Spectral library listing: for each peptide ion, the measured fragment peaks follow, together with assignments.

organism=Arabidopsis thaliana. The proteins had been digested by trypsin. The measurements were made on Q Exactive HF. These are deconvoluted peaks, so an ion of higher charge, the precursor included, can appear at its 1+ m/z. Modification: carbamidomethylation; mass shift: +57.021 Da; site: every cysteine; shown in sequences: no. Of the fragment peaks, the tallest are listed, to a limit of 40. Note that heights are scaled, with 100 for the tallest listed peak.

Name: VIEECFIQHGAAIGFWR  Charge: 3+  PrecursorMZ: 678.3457
147.113: 5.0
159.091: 6.5 <W immonium>
175.119: 8.1 <y1>
185.165: 65.8 <a2>
213.160: 24.2 <b2>
215.139: 5.3 <IE-CO internal>
228.135: 5.7
243.134: 5.4 <IE internal>
249.159: 8.8
401.114: 6.7 <EEC-H2O internal>
419.126: 6.6 <EEC internal>
450.244: 8.2
565.290: 18.3 <y4>
566.192: 4.5 <EECF internal>
652.367: 7.8
749.405: 6.6 <y6>
765.453: 8.0
820.452: 5.3 <y7>
837.405: 5.5 <y14-H2O++>
847.425: 5.8
864.501: 5.1
877.469: 30.2 <y8>
894.495: 8.6
895.483: 4.3
920.455: 6.0
975.523: 4.3
1014.526: 41.4 <y9>
1079.557: 11.2
1124.568: 8.7
1142.587: 21.9 <y10>
1255.656: 4.5
1255.668: 6.0 <y11>
1356.526: 11.4
1356.714: 12.5
1402.735: 11.5 <y12>
1562.770: 29.1 <y13>
1691.809: 23.3 <y14>
1802.840: 34.7 <y15-H2O>
1820.852: 100.0 <y15>
1933.938: 14.4 <y16>
How sure: 99%

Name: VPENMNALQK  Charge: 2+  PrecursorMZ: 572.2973
84.045: 2.6 <E-H2O immonium>
84.081: 4.7 <K-NH3 immonium>
86.097: 10.7 <L/I immonium>
101.071: 2.9 <Q immonium>
110.071: 3.7
129.102: 20.8 <y1-H2O>
130.086: 4.3 <y1-NH3>
136.076: 3.6
147.113: 11.5 <y1>
157.097: 6.2
169.133: 8.0 <a2>
171.149: 5.7
175.119: 6.3
197.129: 5.2 <b2>
199.108: 8.4 <PE-CO internal>
199.143: 3.0
227.103: 11.1 <PE internal>
228.134: 2.3
257.161: 3.1 <y2-H2O>
258.145: 4.4 <y2-NH3>
275.171: 5.1 <y2>
341.146: 4.2 <PEN internal>
371.193: 2.8
513.757: 3.2 <y9-H2O++>
586.331: 3.5
657.263: 3.0 <PENMNA internal>
673.342: 4.2
704.380: 3.3 <y6>
756.331: 2.4 <b7>
770.355: 2.8
818.420: 16.3 <y7>
829.416: 2.3
944.459: 7.1
947.461: 14.1 <y8>
1027.491: 10.1 <y9-NH3>
1044.513: 100.0 <y9>
1125.569: 5.0
1143.599: 35.2
1414.650: 3.5
1556.723: 6.1
How sure: 99%

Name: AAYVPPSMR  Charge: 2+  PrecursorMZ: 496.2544
70.066: 3.7 <P immonium>
72.081: 12.1 <V immonium>
74.061: 2.1
84.081: 3.2
86.097: 8.5
101.072: 2.2
110.071: 3.7
115.087: 4.6 <a2>
120.081: 3.8
129.102: 6.2
130.065: 2.5
136.076: 50.9 <Y immonium>
143.081: 4.4 <b2>
147.113: 3.7
159.092: 7.3
173.128: 3.2
175.119: 5.3 <y1>
185.165: 2.0
201.124: 2.1
235.144: 9.1 <YV-CO internal>
246.156: 2.2
261.123: 7.7
263.139: 2.6 <YV internal>
304.129: 2.6
306.145: 33.1 <b3>
332.125: 4.1
377.215: 4.1
487.246: 2.0 <precursor-H2O++>
490.245: 4.7 <y4>
503.259: 2.2
560.279: 16.7
570.270: 2.6 <y5-NH3>
587.297: 100.0 <y5>
680.323: 2.3
686.365: 7.0 <y6>
790.381: 2.1
818.432: 4.1
849.432: 3.3 <y7>
878.466: 5.7
1116.494: 3.1
How sure: 99%

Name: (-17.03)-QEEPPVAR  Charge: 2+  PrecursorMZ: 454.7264
70.066: 18.5 <P immonium>
72.081: 5.0 <V immonium>
74.061: 1.5
84.045: 6.7 <a1>
84.081: 3.3
86.097: 12.8
102.055: 14.1 <E immonium>
104.053: 3.6
110.072: 3.1
120.081: 3.1
129.102: 4.8
136.076: 3.3
147.113: 2.6
159.092: 1.6
169.134: 2.3
175.087: 2.8
175.119: 6.9 <y1>
181.097: 2.5
195.076: 5.8
201.123: 1.8
209.092: 3.2 <EP-H2O internal>
213.087: 8.5 <a2>
221.642: 9.1 <y4++>
227.102: 5.6 <EP internal>
241.082: 12.8 <b2>
246.156: 13.1 <y2>
266.186: 3.3
345.224: 4.3 <y3>
352.114: 2.4 <b3-H2O>
360.914: 7.8
378.924: 6.1
403.158: 1.8
442.277: 33.5 <y4>
472.914: 2.0
535.826: 1.9
539.330: 100.0 <y5>
650.363: 3.2 <y6-H2O>
890.412: 6.7
957.562: 2.0
1230.677: 2.2
How sure: 99%